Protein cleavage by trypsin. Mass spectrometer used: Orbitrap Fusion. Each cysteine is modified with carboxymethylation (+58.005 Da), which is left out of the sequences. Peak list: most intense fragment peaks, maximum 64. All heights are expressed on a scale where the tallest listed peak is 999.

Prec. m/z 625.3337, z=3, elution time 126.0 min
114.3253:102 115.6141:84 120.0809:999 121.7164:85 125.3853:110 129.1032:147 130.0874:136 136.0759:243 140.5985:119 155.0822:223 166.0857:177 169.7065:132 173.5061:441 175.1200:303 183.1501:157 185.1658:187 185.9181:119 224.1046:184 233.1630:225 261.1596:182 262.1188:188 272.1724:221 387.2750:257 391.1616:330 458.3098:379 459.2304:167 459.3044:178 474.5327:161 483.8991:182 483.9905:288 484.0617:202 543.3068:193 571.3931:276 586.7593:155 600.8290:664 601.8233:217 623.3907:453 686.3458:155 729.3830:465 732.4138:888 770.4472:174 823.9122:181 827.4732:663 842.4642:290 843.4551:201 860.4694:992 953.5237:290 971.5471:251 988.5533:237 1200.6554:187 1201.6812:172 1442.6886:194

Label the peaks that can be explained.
{"175.1200": "y1 +R", "387.2750": "y3 +VL", "458.3098": "y4 +A", "571.3931": "y5 +L", "732.4138": "y6 +C", "860.4694": "y7 +Q", "1200.6554": "y11", "600.8290": "y11^2", "262.1188": "b2 +FN", "391.1616": "b3 +E", "843.4551": "y7-NH3", "120.0809": "imm(F)"}

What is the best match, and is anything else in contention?
FNEIVAPGSVQCLAVLR
Match confidence: confident, 99%